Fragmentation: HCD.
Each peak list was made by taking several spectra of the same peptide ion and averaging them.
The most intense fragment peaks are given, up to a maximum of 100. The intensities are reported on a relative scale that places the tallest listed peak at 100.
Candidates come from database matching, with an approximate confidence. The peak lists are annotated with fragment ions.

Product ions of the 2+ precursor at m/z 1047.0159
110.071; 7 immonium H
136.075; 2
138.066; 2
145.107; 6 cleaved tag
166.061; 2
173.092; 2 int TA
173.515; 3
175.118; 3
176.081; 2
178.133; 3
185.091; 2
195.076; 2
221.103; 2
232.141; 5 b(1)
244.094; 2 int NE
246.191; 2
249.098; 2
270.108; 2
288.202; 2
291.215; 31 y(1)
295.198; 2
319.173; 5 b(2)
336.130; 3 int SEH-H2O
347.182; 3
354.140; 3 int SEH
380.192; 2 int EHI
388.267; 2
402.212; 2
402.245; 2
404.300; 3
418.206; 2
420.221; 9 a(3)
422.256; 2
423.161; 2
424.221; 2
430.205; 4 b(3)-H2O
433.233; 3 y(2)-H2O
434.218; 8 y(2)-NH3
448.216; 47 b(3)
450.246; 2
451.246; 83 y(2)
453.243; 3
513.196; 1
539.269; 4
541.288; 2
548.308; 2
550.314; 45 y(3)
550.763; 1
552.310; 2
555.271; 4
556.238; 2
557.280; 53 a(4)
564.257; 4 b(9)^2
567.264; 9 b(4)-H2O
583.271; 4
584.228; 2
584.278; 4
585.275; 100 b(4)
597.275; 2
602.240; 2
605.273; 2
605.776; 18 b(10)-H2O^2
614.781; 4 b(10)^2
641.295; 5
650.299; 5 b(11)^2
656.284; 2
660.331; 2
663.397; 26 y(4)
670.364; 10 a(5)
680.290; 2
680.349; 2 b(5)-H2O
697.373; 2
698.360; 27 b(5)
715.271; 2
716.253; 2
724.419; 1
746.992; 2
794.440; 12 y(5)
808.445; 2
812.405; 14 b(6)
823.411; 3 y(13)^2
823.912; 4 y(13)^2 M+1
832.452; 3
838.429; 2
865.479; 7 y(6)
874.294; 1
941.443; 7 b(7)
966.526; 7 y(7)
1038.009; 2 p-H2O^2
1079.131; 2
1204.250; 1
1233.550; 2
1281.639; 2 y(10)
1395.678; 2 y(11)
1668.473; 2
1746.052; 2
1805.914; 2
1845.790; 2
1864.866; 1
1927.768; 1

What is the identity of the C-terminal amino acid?
It is lysine (K).

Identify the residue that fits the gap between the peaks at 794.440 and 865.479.
Spacing 71.039 -> alanine (A), residue mass 71.037.

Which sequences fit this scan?
1. [iTRAQ4plex]-SSEHINEGETAMLVC[Carbamidomethyl]K[iTRAQ4plex]: 99%